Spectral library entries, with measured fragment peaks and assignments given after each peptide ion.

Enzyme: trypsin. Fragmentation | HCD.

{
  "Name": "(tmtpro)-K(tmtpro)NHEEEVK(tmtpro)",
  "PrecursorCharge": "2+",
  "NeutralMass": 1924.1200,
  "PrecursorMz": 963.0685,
  "peak_list": [[107.004,145],[107.008,141],[107.060,35],[107.064,35],[173.150,44],[175.156,40],[178.166,33],[179.170,46],[196.103,30],[196.437,29],[196.549,37],[196.660,37],[230.170,626],[232.177,128],[233.180,191],[248.193,37],[305.214,273,"whole tag"],[388.288,122],[450.317,32],[451.320,766,"y_1"],[550.388,332,"y_2"],[559.334,40,"b_4^2"],[623.855,56,"b_5^2"],[639.237,29],[661.420,36,"y_3-18"],[674.378,42],[679.431,216,"y_3"],[688.377,223,"b_6^2"],[709.522,96,"a_1"],[723.914,40],[736.516,36],[737.516,459,"b_1"],[737.910,126,"b_7^2"],[738.307,26],[754.543,71],[790.465,34,"y_4-18"],[808.473,252,"y_4"],[810.964,126],[823.564,34,"a_2"],[848.486,99],[851.559,334,"b_2"],[919.516,44],[937.516,212,"y_5"],[944.628,28],[945.549,30],[954.062,243,"prec-18^2"],[954.555,379,"prec-17^2"],[960.624,114,"a_3"],[988.618,285,"b_3"],[1074.574,277,"y_6"],[1086.565,26],[1089.671,74,"a_4"],[1090.574,28],[1091.585,33],[1117.661,272,"b_4"],[1170.609,36,"y_7-18"],[1171.596,58,"y_7-17"],[1188.618,283,"y_7"],[1215.607,38],[1218.733,45],[1219.617,43],[1220.632,49],[1245.646,26],[1246.706,241,"b_5"],[1314.675,54],[1317.688,51],[1318.692,64],[1319.696,69],[1347.751,82,"a_6"],[1358.715,29,"b_6-17"],[1375.747,428,"b_6"],[1446.820,99,"a_7"],[1457.789,26,"b_7-17"],[1460.783,26],[1464.795,34],[1465.804,38],[1474.815,369,"b_7"],[1492.822,70],[1538.839,33],[1539.845,51],[1602.870,34],[1604.856,71],[1610.877,65],[1612.881,73],[1614.895,92],[1620.922,133],[1677.949,47],[1692.955,54],[1695.966,212],[1734.969,31],[1746.973,128],[1749.985,113],[1750.985,193],[1751.987,227],[1763.994,284],[1764.992,814],[1768.004,765],[1769.006,999],[1793.996,31],[1796.000,36]]
}
Chance of being right: 99%

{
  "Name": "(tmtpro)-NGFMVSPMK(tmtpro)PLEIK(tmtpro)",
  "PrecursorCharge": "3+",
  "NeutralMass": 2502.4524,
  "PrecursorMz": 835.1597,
  "peak_list": [[104.053,69,"imm(M)"],[110.068,44],[110.072,508],[120.081,78,"imm(F)"],[169.097,47],[175.119,96],[176.160,52],[183.149,80,"int. PL-28"],[211.144,60,"int. PL"],[227.713,43],[230.171,660],[232.177,92],[233.181,133],[243.134,58,"int. LE"],[245.077,98],[248.194,57],[305.215,538,"whole tag"],[323.225,209],[340.187,49,"int. PLE"],[376.252,84],[388.288,382],[404.284,50],[418.298,45],[418.796,49],[419.258,239,"b_1"],[451.320,761,"y_1"],[476.279,147,"b_2"],[492.275,41],[522.358,45],[560.284,59],[564.405,355,"y_2"],[595.353,121,"a_3"],[623.348,409,"b_3"],[661.406,152,"int. PMK(tmtpro)"],[668.447,97,"y_6^2"],[674.418,45],[693.447,239,"y_3"],[697.797,59],[720.440,41],[726.394,57,"a_4"],[746.455,57],[747.449,65],[748.429,144],[753.827,82],[754.389,677,"b_4"],[758.410,43],[758.469,41],[764.376,324],[782.494,171,"y_8^2"],[786.948,153],[800.944,403,"b_9^2"],[806.529,76,"y_4"],[825.460,106,"a_5"],[826.018,111,"y_9^2"],[852.455,50],[853.457,557,"b_5"],[863.439,69],[885.573,71,"y_5-18"],[902.583,53],[903.584,999,"y_5"],[904.469,47],[906.010,62,"b_11^2"],[912.494,52,"a_6"],[922.475,102,"b_6-18"],[923.466,43,"b_6-17"],[934.481,68],[940.490,523,"b_6"],[970.536,157,"b_12^2"],[1000.582,58,"int. PMK(tmtpro)PLE"],[1046.192,42],[1087.609,67],[1113.660,77],[1130.224,55],[1137.650,79],[1165.160,44],[1168.584,129,"b_8"],[1171.657,44],[1172.169,134],[1173.671,285],[1179.757,41],[1185.609,129],[1335.880,56,"y_6"],[1403.817,42],[1406.844,86],[1407.870,125],[1440.744,53],[1443.754,70],[1444.759,90],[1493.873,42],[1494.873,89],[1495.896,56],[1563.986,104,"y_8"],[1564.970,58],[1592.937,45],[1600.884,46,"b_9"],[1650.999,86,"y_9"],[2183.165,49],[2189.220,102],[2190.180,82],[2193.192,89]]
}
Chance of being right: 99%

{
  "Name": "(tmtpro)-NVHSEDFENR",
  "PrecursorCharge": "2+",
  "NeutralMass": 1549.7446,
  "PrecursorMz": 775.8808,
  "peak_list": [[110.072,126,"imm(H)"],[112.087,53,"imm(R-17)"],[113.071,22],[120.081,29,"imm(F)"],[154.953,17],[155.065,17],[157.072,17],[158.093,44,"y_1-17"],[175.119,248,"y_1"],[225.098,30,"int. HS"],[230.170,122],[232.177,22],[233.180,38],[237.135,22,"int. VH"],[255.109,40],[272.135,164,"y_2-17"],[277.118,27,"int. FE"],[289.162,514,"y_2"],[305.215,58,"whole tag"],[322.241,21],[328.196,43],[332.109,27,"int. SED"],[366.141,22],[371.712,35],[391.262,52,"a_1"],[401.178,16,"y_3-17"],[418.205,45,"y_3"],[419.258,417,"b_1"],[427.228,20,"b_5-18^2"],[436.234,29,"b_5^2"],[469.168,52,"int. HSED"],[484.742,30,"b_6-18^2"],[490.331,138,"a_2"],[493.747,195,"b_6^2"],[498.259,18],[499.263,20],[500.267,20],[518.326,244,"b_2"],[548.247,65,"y_4-17"],[553.284,53],[565.273,999,"y_4"],[616.236,20],[627.390,77,"a_3"],[631.803,43,"b_8^2"],[655.385,154,"b_3"],[662.290,20,"y_5-18"],[663.274,48,"y_5-17"],[680.300,221,"y_5"],[688.824,18,"b_9^2"],[689.318,18],[712.368,17],[714.422,19,"a_4"],[742.417,45,"b_4"],[743.905,17],[745.280,30],[758.855,19],[766.874,49,"prec-18^2"],[767.368,110,"prec-17^2"],[809.343,58,"y_6"],[830.365,18],[859.321,29],[871.460,50,"b_5"],[878.365,19,"y_7-18"],[896.375,178,"y_7"],[973.406,29],[986.487,181,"b_6"],[1015.423,16,"y_8-18"],[1016.409,49,"y_8-17"],[1033.434,234,"y_8"],[1102.462,17],[1106.472,17],[1132.502,114,"y_9"],[1133.531,21],[1212.492,16],[1219.515,18],[1220.517,24],[1229.520,38],[1246.546,54],[1262.599,45,"b_8"],[1303.568,22],[1318.581,37],[1321.590,74],[1333.596,19],[1335.602,19],[1359.590,25],[1360.589,27],[1372.596,79],[1373.594,86],[1375.607,56],[1376.613,126],[1377.610,133],[1389.618,180],[1390.617,411],[1393.628,389],[1394.631,517],[1395.635,538],[1418.615,17],[1419.615,22],[1421.620,23],[1422.624,31]]
}
Chance of being right: 99%

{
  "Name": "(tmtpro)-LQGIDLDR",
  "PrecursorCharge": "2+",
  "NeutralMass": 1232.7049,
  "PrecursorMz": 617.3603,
  "peak_list": [[101.071,18,"imm(Q)"],[110.072,58],[112.087,69,"imm(R-17)"],[113.072,15],[115.087,24],[116.071,61],[119.282,13],[119.617,13],[119.728,14],[119.733,14],[119.840,15],[119.845,14],[120.081,21],[136.076,27],[143.118,19,"int. GI-28"],[157.109,18,"y_1-18"],[158.056,26],[158.093,95,"y_1-17"],[159.092,22],[171.113,13,"int. GI"],[175.119,999,"y_1"],[179.170,13],[186.088,18,"int. QG"],[201.124,45,"int. ID-28"],[229.119,52,"int. ID"],[230.171,144],[232.177,24],[233.181,44],[254.150,16],[255.109,22],[271.177,16],[273.120,108,"y_2-17"],[273.682,13],[282.145,19],[286.140,41,"int. GID"],[290.146,53,"y_2"],[299.172,41,"int. QGI"],[302.193,16],[305.215,129,"whole tag"],[323.225,25],[324.203,17],[344.145,23,"int. DLD"],[368.192,13],[385.219,14,"y_3-18"],[386.203,49,"y_3-17"],[388.289,18],[390.304,97,"a_1"],[396.189,26],[397.172,50],[403.230,772,"y_3"],[414.198,49,"int. QGID"],[418.299,228,"b_1"],[451.321,39],[475.321,15],[500.312,13],[501.231,63,"y_4-17"],[518.257,65,"y_4"],[518.363,27,"a_2"],[522.357,13],[546.358,128,"b_2"],[586.352,13,"b_3-17"],[603.379,177,"b_3"],[608.360,42,"prec-18^2"],[608.848,21,"prec-17^2"],[624.300,16],[631.342,20,"y_5"],[642.310,18],[660.404,15],[671.341,20,"y_6-17"],[688.364,93,"y_6"],[688.467,43,"a_4"],[708.423,21],[716.463,61,"b_4"],[798.411,25,"y_7-18"],[799.396,67,"y_7-17"],[814.464,17,"b_5-17"],[816.421,72,"y_7"],[831.490,272,"b_5"],[842.489,13],[843.493,21],[899.465,24],[902.475,25],[903.479,34],[929.505,45],[944.580,22,"b_6"],[986.528,27],[1001.538,30],[1004.550,79],[1016.563,13],[1055.553,74],[1058.567,46],[1059.582,123],[1060.570,95],[1072.578,209],[1073.577,450],[1076.588,456],[1077.591,567],[1101.569,25],[1102.577,26],[1104.584,35]]
}
Chance of being right: 99%

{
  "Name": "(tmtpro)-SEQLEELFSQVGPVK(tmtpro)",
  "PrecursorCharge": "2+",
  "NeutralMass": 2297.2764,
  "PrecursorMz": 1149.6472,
  "peak_list": [[110.072,26],[116.625,21],[120.081,41,"imm(F)"],[173.150,28],[175.119,34],[178.167,22],[216.098,25,"int. SQ"],[227.564,31],[230.170,236],[232.177,40],[233.180,97],[259.093,48,"int. EE"],[301.104,31],[305.215,210,"whole tag"],[323.225,31],[331.158,21],[388.288,106],[392.247,139,"b_1"],[430.146,46],[446.242,33],[450.318,23],[451.287,29],[451.320,887,"y_1"],[451.353,26],[493.294,49,"a_2"],[521.290,203,"b_2"],[538.315,45],[543.229,37],[547.337,23],[548.373,51],[550.387,26,"y_2"],[567.306,31],[598.388,42],[614.266,57],[621.353,56,"a_3"],[647.442,387,"y_3"],[649.348,334,"b_3"],[685.301,22],[703.459,34],[704.400,24],[704.463,999,"y_4"],[734.436,70,"a_4"],[746.458,27],[758.336,33],[762.430,235,"b_4"],[788.450,23],[803.533,254,"y_5"],[817.448,27],[863.480,44,"a_5"],[889.478,23],[891.474,335,"b_5"],[914.564,74,"y_6-17"],[931.593,63,"y_6"],[947.550,40],[992.527,60,"a_6"],[1018.623,152,"y_7"],[1020.518,502,"b_6"],[1031.602,27],[1048.620,119],[1049.620,931],[1079.981,24],[1105.604,52,"a_7"],[1118.636,24],[1133.601,305,"b_7"],[1141.139,56,"prec-17^2"],[1165.689,88,"y_8"],[1166.694,99,"y_8 iso1"],[1252.668,46,"a_8"],[1278.775,36,"y_9"],[1279.766,39],[1280.671,154,"b_8"],[1281.673,164,"b_8 iso1"],[1349.686,40,"b_9-18"],[1350.688,65,"b_9-17"],[1366.722,26],[1367.707,77,"b_9"],[1368.706,87,"b_9 iso1"],[1384.719,54],[1385.731,65],[1408.810,38],[1468.759,21],[1477.739,55,"b_10-18"],[1478.750,114],[1495.763,81,"b_10"],[1496.762,101,"b_10 iso1"],[1497.747,28],[1537.858,36],[1577.808,27,"b_11-17"],[1594.814,58],[1595.836,117],[1596.813,25],[1650.931,21],[1651.836,32],[1652.860,64],[1830.933,23,"b_14-17"],[1848.970,33],[2124.138,30],[2138.127,26],[2139.136,55],[2142.163,107]]
}
Chance of being right: 99%

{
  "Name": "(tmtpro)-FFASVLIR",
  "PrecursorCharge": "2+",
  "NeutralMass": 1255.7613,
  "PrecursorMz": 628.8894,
  "peak_list": [[102.056,99],[110.072,999],[112.087,57,"imm(R-17)"],[116.071,67],[120.081,243,"imm(F)"],[136.076,69],[140.143,43],[156.077,441],[156.113,60],[158.093,91,"y_1-17"],[172.061,46],[175.086,67],[175.119,746,"y_1"],[176.090,74],[187.111,64],[195.088,55],[198.088,62],[199.181,69],[202.097,56],[213.098,252],[214.081,45],[227.544,85],[230.170,197],[233.181,96],[251.150,48],[253.228,65],[255.109,57],[263.140,99],[268.165,69],[271.176,78,"y_2-17"],[275.149,62],[276.153,70],[277.156,106],[278.159,273],[288.203,81,"y_2"],[305.215,222,"whole tag"],[306.815,49],[314.896,49],[323.225,164],[371.231,43,"int. ASVL"],[376.289,69],[381.250,47],[383.204,55],[384.261,85,"y_3-17"],[388.288,55],[390.303,86],[401.288,55,"y_3"],[404.282,213],[418.299,205],[419.745,48],[424.289,80,"a_1"],[437.301,53],[451.322,187],[452.283,191,"b_1"],[456.265,48],[475.320,247],[498.804,64],[517.368,221],[548.372,70],[587.389,48,"y_5"],[588.405,275],[593.341,51],[599.353,92,"b_2"],[615.415,82],[626.242,47],[636.441,56],[642.404,51],[643.411,206],[659.404,44],[664.436,389],[670.388,85,"b_3"],[701.491,120],[703.433,66],[729.428,55,"a_4"],[739.411,160,"b_4-18"],[757.420,300,"b_4"],[758.332,57],[804.424,96],[805.493,138,"y_7"],[828.491,51,"a_5"],[838.480,62,"b_5-18"],[856.489,206,"b_5"],[931.597,66],[933.463,145],[969.570,183,"b_6"],[976.507,50],[1024.599,60],[1027.602,121],[1046.546,75],[1079.605,56],[1081.630,43],[1082.626,68],[1083.633,77],[1095.633,315],[1096.632,821],[1099.644,500],[1100.650,885],[1127.631,53],[1128.650,45],[1129.642,57]]
}
Chance of being right: 99%